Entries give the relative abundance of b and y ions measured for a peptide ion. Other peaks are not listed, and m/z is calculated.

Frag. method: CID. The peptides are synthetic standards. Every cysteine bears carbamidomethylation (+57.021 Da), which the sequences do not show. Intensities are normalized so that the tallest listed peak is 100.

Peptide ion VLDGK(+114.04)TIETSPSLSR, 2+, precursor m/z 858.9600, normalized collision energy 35
- m/z:262.151; ab:7; ion:y2
- m/z:328.187; ab:3; ion:b3
- m/z:374.203; ab:2; ion:y7^2
- m/z:375.235; ab:4; ion:y3
- m/z:385.208; ab:4; ion:b4
- m/z:421.243; ab:1; ion:b7^2
- m/z:438.725; ab:1; ion:y8^2
- m/z:462.267; ab:5; ion:y4
- m/z:495.267; ab:1; ion:y9^2
- m/z:559.320; ab:95; ion:y5
- m/z:579.804; ab:4; ion:b10^2
- m/z:627.346; ab:48; ion:b5
- m/z:628.330; ab:9; ion:b11^2
- m/z:646.352; ab:67; ion:y6
- m/z:666.859; ab:8; ion:y11^2
- m/z:695.370; ab:47; ion:y12^2
- m/z:728.394; ab:28; ion:b6
- m/z:747.400; ab:82; ion:y7
- m/z:752.884; ab:44; ion:y13^2
- m/z:771.904; ab:2; ion:b14^2
- m/z:809.426; ab:14; ion:y14^2
- m/z:841.478; ab:99; ion:b7
- m/z:876.442; ab:95; ion:y8
- m/z:970.520; ab:26; ion:b8
- m/z:989.526; ab:50; ion:y9
- m/z:1071.568; ab:30; ion:b9
- m/z:1090.574; ab:100; ion:y10
- m/z:1158.600; ab:37; ion:b10
- m/z:1255.653; ab:3; ion:b11
- m/z:1332.712; ab:3; ion:y11
- m/z:1342.685; ab:2; ion:b12
- m/z:1389.733; ab:4; ion:y12
- m/z:1455.769; ab:14; ion:b13
- m/z:1504.760; ab:4; ion:y13
- m/z:1542.801; ab:2; ion:b14

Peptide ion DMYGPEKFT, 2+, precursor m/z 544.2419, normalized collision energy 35
- m/z:247.075; ab:29; ion:b2
- m/z:267.134; ab:13; ion:y2
- m/z:311.166; ab:4; ion:y5^2
- m/z:395.229; ab:13; ion:y3
- m/z:410.138; ab:28; ion:b3
- m/z:411.179; ab:8; ion:b7^2
- m/z:421.208; ab:73; ion:y7^2
- m/z:467.159; ab:31; ion:b4
- m/z:484.713; ab:61; ion:b8^2
- m/z:486.728; ab:17; ion:y8^2
- m/z:524.271; ab:8; ion:y4
- m/z:564.212; ab:2; ion:b5
- m/z:621.324; ab:51; ion:y5
- m/z:678.346; ab:98; ion:y6
- m/z:693.255; ab:20; ion:b6
- m/z:821.350; ab:31; ion:b7
- m/z:841.409; ab:76; ion:y7
- m/z:968.418; ab:100; ion:b8

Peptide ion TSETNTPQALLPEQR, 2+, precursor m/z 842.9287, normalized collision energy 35
- m/z:303.178; ab:5; ion:y2
- m/z:529.273; ab:100; ion:y4
- m/z:533.220; ab:1; ion:b5
- m/z:634.268; ab:6; ion:b6
- m/z:642.357; ab:33; ion:y5
- m/z:684.367; ab:1; ion:y12^2
- m/z:748.889; ab:3; ion:y13^2
- m/z:755.441; ab:6; ion:y6
- m/z:826.478; ab:5; ion:y7
- m/z:930.416; ab:3; ion:b9
- m/z:1043.500; ab:12; ion:b10
- m/z:1051.589; ab:32; ion:y9
- m/z:1152.637; ab:6; ion:y10
- m/z:1156.584; ab:40; ion:b11
- m/z:1266.680; ab:2; ion:y11
- m/z:1367.728; ab:1; ion:y12
- m/z:1382.680; ab:1; ion:b13
- m/z:1510.738; ab:1; ion:b14

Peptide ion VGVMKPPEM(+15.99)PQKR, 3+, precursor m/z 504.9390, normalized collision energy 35
- m/z:157.097; ab:8; ion:b2
- m/z:175.119; ab:16; ion:y1
- m/z:256.166; ab:8; ion:b3
- m/z:306.681; ab:8; ion:b6^2
- m/z:338.184; ab:21; ion:y5^2
- m/z:419.728; ab:5; ion:b8^2
- m/z:431.272; ab:8; ion:y3
- m/z:451.232; ab:8; ion:y7^2
- m/z:493.246; ab:53; ion:b9^2
- m/z:499.758; ab:18; ion:y8^2
- m/z:528.325; ab:11; ion:y4
- m/z:563.805; ab:18; ion:y9^2
- m/z:629.326; ab:84; ion:y10^2
- m/z:675.361; ab:13; ion:y5
- m/z:678.860; ab:50; ion:y11^2
- m/z:707.371; ab:100; ion:y12^2
- m/z:838.449; ab:11; ion:b8
- m/z:998.509; ab:5; ion:y8

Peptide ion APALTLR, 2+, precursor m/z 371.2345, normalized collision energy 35
- m/z:169.097; ab:14; ion:b2
- m/z:175.119; ab:4; ion:y1
- m/z:240.134; ab:6; ion:b3
- m/z:287.190; ab:1; ion:y5^2
- m/z:288.203; ab:3; ion:y2
- m/z:335.716; ab:100; ion:y6^2
- m/z:353.218; ab:18; ion:b4
- m/z:389.251; ab:19; ion:y3
- m/z:454.266; ab:2; ion:b5
- m/z:502.335; ab:14; ion:y4
- m/z:573.372; ab:43; ion:y5
- m/z:670.425; ab:2; ion:y6

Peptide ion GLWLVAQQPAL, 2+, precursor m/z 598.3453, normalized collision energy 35
- m/z:300.192; ab:14; ion:y3
- m/z:357.192; ab:2; ion:b3
- m/z:428.250; ab:15; ion:y4
- m/z:470.276; ab:10; ion:b4
- m/z:556.309; ab:10; ion:y5
- m/z:569.345; ab:100; ion:b5
- m/z:627.346; ab:96; ion:y6
- m/z:640.382; ab:13; ion:b6
- m/z:726.414; ab:9; ion:y7
- m/z:768.440; ab:17; ion:b7
- m/z:839.499; ab:3; ion:y8
- m/z:896.499; ab:16; ion:b8
- m/z:1064.589; ab:2; ion:b10

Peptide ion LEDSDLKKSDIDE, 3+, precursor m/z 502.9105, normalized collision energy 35
- m/z:148.060; ab:3; ion:y1
- m/z:243.134; ab:9; ion:b2
- m/z:263.087; ab:3; ion:y2
- m/z:358.161; ab:4; ion:b3
- m/z:401.203; ab:5; ion:b7^2
- m/z:417.714; ab:3; ion:y7^2
- m/z:445.193; ab:13; ion:b4
- m/z:465.251; ab:9; ion:b8^2
- m/z:474.256; ab:65; ion:y8^2
- m/z:491.198; ab:15; ion:y4
- m/z:531.769; ab:2; ion:y9^2
- m/z:560.220; ab:52; ion:b5
- m/z:566.280; ab:4; ion:b10^2
- m/z:575.285; ab:6; ion:y10^2
- m/z:578.230; ab:3; ion:y5
- m/z:622.822; ab:7; ion:b11^2
- m/z:632.799; ab:100; ion:y11^2
- m/z:673.304; ab:3; ion:b6
- m/z:680.336; ab:63; ion:b12^2
- m/z:697.320; ab:48; ion:y12^2
- m/z:706.325; ab:2; ion:y6

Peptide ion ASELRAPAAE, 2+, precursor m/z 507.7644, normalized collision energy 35
- m/z:148.060; ab:8; ion:y1
- m/z:159.076; ab:3; ion:b2
- m/z:219.098; ab:23; ion:y2
- m/z:279.156; ab:1; ion:b5^2
- m/z:288.119; ab:6; ion:b3
- m/z:290.135; ab:2; ion:y3
- m/z:314.674; ab:1; ion:b6^2
- m/z:363.201; ab:15; ion:b7^2
- m/z:364.208; ab:3; ion:y7^2
- m/z:387.187; ab:47; ion:y4
- m/z:398.719; ab:10; ion:b8^2
- m/z:401.203; ab:10; ion:b4
- m/z:428.730; ab:35; ion:y8^2
- m/z:434.238; ab:100; ion:b9^2
- m/z:458.225; ab:34; ion:y5
- m/z:472.246; ab:31; ion:y9^2
- m/z:557.304; ab:34; ion:b5
- m/z:614.326; ab:30; ion:y6
- m/z:628.341; ab:59; ion:b6
- m/z:725.394; ab:6; ion:b7
- m/z:727.410; ab:30; ion:y7
- m/z:796.431; ab:52; ion:b8
- m/z:856.452; ab:13; ion:y8
- m/z:867.468; ab:92; ion:b9

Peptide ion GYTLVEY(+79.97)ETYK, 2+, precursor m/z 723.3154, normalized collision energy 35
- m/z:310.176; ab:6; ion:y2
- m/z:322.140; ab:17; ion:b3
- m/z:411.224; ab:4; ion:y3
- m/z:435.224; ab:15; ion:b4
- m/z:506.207; ab:13; ion:y7^2
- m/z:534.292; ab:34; ion:b5
- m/z:540.266; ab:7; ion:y4
- m/z:562.749; ab:2; ion:y8^2
- m/z:613.273; ab:28; ion:y9^2
- m/z:663.335; ab:15; ion:b6
- m/z:694.805; ab:2; ion:y10^2
- m/z:783.296; ab:37; ion:y5
- m/z:906.365; ab:4; ion:b7
- m/z:912.339; ab:100; ion:y6
- m/z:1011.407; ab:82; ion:y7
- m/z:1035.407; ab:4; ion:b8
- m/z:1124.491; ab:20; ion:y8
- m/z:1136.455; ab:11; ion:b9
- m/z:1225.539; ab:4; ion:y9
- m/z:1299.518; ab:6; ion:b10

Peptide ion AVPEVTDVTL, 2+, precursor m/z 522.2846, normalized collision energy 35
- m/z:171.113; ab:4; ion:b2
- m/z:233.150; ab:45; ion:y2
- m/z:332.218; ab:11; ion:y3
- m/z:397.208; ab:9; ion:b4
- m/z:447.245; ab:100; ion:y4
- m/z:496.277; ab:64; ion:b5
- m/z:548.293; ab:70; ion:y5
- m/z:597.324; ab:79; ion:b6
- m/z:647.361; ab:11; ion:y6
- m/z:712.351; ab:13; ion:b7
- m/z:811.420; ab:55; ion:b8
- m/z:873.456; ab:23; ion:y8
- m/z:912.467; ab:77; ion:b9
- m/z:972.525; ab:2; ion:y9

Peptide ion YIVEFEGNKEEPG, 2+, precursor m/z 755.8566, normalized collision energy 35
- m/z:277.155; ab:2; ion:b2
- m/z:302.135; ab:1; ion:y3
- m/z:337.161; ab:2; ion:y6^2
- m/z:376.223; ab:2; ion:b3
- m/z:505.266; ab:2; ion:b4
- m/z:559.272; ab:3; ion:y5
- m/z:605.293; ab:3; ion:b10^2
- m/z:617.783; ab:4; ion:y11^2
- m/z:652.334; ab:3; ion:b5
- m/z:669.814; ab:10; ion:b11^2
- m/z:673.315; ab:3; ion:y6
- m/z:718.341; ab:5; ion:b12^2
- m/z:730.337; ab:6; ion:y7
- m/z:781.377; ab:4; ion:b6
- m/z:838.398; ab:1; ion:b7
- m/z:859.379; ab:5; ion:y8
- m/z:952.441; ab:2; ion:b8
- m/z:1006.448; ab:5; ion:y9
- m/z:1080.536; ab:3; ion:b9
- m/z:1135.490; ab:4; ion:y10
- m/z:1209.579; ab:9; ion:b10
- m/z:1234.559; ab:4; ion:y11
- m/z:1338.621; ab:100; ion:b11

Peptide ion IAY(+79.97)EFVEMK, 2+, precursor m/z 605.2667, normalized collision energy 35
- m/z:185.128; ab:7; ion:b2
- m/z:278.153; ab:17; ion:y2
- m/z:391.691; ab:3; ion:y6^2
- m/z:407.196; ab:17; ion:y3
- m/z:428.158; ab:15; ion:b3
- m/z:506.264; ab:15; ion:y4
- m/z:513.206; ab:4; ion:y7^2
- m/z:548.725; ab:30; ion:y8^2
- m/z:557.201; ab:12; ion:b4
- m/z:653.333; ab:20; ion:y5
- m/z:704.269; ab:8; ion:b5
- m/z:782.375; ab:19; ion:y6
- m/z:803.338; ab:11; ion:b6
- m/z:932.380; ab:20; ion:b7
- m/z:1025.405; ab:100; ion:y7
- m/z:1063.421; ab:10; ion:b8
- m/z:1096.442; ab:36; ion:y8